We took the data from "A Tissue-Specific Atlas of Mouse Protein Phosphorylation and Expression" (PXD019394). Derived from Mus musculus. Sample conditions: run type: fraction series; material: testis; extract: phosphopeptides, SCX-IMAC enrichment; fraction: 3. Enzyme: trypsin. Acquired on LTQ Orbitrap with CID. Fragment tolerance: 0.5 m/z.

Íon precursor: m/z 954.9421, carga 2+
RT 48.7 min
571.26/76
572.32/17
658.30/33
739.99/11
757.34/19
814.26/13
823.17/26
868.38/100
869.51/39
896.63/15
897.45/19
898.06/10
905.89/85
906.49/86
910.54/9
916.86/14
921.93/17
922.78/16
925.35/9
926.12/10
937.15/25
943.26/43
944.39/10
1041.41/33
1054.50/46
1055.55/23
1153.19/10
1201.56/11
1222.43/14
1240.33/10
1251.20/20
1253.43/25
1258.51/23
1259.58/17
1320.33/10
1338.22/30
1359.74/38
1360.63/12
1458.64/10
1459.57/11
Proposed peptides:
1. S[Phospho]PGEVTGFGEPLSPGEIR, probability 0.99
Monoisotopic mass: 1907.8666 Da
Explained intensity: 66%
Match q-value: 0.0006
Protein: Bromodomain containing 10 (Brd10, H3BKP8)
Organism: Mus musculus
Measured neutral mass: 1907.870 Da
Order taken from the database: S1-P2, G3-E4, G9-E10, P11-L12, P14-R18
What each peak is:
571.26  y5
572.32  y5 iso1
658.30  y6
757.34  b8-H3PO4
814.26  b9-H3PO4
823.17  y16 2+
868.38  y8
869.51  y8 iso1
905.89  prec-H3PO4 2+
943.26  b10-H3PO4
944.39  b10-H3PO4 iso1
1041.41  b10
1054.50  y10
1055.55  y10 iso1
1201.56  y11
1258.51  y12
1259.58  y12 iso1
1359.74  y13
1360.63  y13 iso1
1458.64  y14
1459.57  y14 iso1